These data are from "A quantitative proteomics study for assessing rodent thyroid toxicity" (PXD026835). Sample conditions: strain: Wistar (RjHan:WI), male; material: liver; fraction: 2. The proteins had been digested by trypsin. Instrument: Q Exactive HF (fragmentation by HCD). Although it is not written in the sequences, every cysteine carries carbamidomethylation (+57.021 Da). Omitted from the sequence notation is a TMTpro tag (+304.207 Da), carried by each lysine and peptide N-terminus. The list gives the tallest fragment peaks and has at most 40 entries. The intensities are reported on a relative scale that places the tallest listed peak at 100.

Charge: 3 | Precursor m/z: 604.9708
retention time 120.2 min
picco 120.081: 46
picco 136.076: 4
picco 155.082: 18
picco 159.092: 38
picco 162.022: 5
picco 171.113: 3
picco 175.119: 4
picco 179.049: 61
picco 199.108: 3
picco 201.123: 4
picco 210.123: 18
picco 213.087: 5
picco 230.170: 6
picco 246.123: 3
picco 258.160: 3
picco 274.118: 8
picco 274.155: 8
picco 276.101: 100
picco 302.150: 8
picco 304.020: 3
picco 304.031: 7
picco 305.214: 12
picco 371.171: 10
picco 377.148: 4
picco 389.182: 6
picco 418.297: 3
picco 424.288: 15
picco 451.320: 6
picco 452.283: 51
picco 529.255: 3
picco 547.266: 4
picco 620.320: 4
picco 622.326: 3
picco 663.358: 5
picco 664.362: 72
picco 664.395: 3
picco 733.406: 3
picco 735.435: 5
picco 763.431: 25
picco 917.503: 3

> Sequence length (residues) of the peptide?
The peptide is 13 residues long.

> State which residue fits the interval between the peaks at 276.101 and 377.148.
The gap equals 101.047 and corresponds to threonine (T), which has a residue mass of 101.048.

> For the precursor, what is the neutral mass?
With 1.00728 as the proton mass, (m/z − 1.00728) × 3 = 1811.891 Da.

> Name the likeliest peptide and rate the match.
FPDVPGFSWVTPC
Reliability: 0.99

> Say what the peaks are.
[(276.101, "y2"), (664.362, "b3"), (179.049, "y1"), (452.283, "b1"), (120.081, "F immonium"), (159.092, "W immonium"), (763.431, "b4"), (155.082, "internal PG"), (424.288, "a1"), (305.214, "intact tag"), (302.150, "internal PGF"), (274.118, "internal SW"), (389.182, "internal PGFS"), (213.087, "internal PD"), (735.435, "a4"), (201.123, "internal VT"), (377.148, "y3"), (246.123, "internal SW-CO"), (171.113, "internal TP-CO"), (199.108, "internal TP"), (917.503, "b6")]

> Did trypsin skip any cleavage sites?
It has none.

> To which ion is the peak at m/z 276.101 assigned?
Ion y2 is the peak at m/z 276.101: the last 2 residues (PC), charge 1+.

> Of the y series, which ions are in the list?
y1, y2 and y3.

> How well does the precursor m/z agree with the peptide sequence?
+1.6 ppm, based on a calculated m/z of 604.9699.